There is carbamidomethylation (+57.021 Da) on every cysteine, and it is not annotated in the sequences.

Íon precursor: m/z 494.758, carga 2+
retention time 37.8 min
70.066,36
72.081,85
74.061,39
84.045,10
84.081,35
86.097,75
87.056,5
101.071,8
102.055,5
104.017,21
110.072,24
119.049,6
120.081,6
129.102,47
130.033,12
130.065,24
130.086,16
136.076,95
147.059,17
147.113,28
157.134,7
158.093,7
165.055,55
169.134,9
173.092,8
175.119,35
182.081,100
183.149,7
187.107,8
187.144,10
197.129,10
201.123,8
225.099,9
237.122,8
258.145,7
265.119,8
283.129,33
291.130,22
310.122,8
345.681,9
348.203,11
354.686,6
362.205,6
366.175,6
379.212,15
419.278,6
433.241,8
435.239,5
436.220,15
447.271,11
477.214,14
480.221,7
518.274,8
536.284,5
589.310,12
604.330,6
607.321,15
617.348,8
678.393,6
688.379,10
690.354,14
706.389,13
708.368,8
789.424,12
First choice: VPIHSTATY
Confidence: highly likely
PTMs: none
Chemical formula: C45H69N11O14
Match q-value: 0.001
From protein: Alpha-2-macroglobulin family N-region (PBR_0909, D8DVA9)
Protein positions: 651-659
Precursor neutral mass: 987.501 Da
Specificity: one end was not made by the enzyme
Stretches of unproven order: V1-P2, I3-H4, S5-A7
Ions assigned:
* 70.07 = imm. P
* 72.08 = imm. V
* 74.06 = imm. T
* 86.10 = imm. L/I
* 110.07 = imm. H
* 136.08 = imm. Y
* 169.13 = a2
* 173.09 = TA internal
* 182.08 = y1
* 197.13 = b2
* 225.10 = HS internal
* 265.12 = y2-H2O
* 283.13 = y2
* 348.20 = PIH internal
* 419.28 = a4
* 436.22 = y8-H2O++
* 447.27 = b4
* 536.28 = PIHST internal
* 607.32 = PIHSTA internal
* 678.39 = a7
* 688.38 = b7-H2O
* 706.39 = b7
* 789.42 = b8-H2O

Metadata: Sample: Segatella baroniae B14. Proteolytic enzyme: trypsin. Setup: Q Exactive HF, HCD.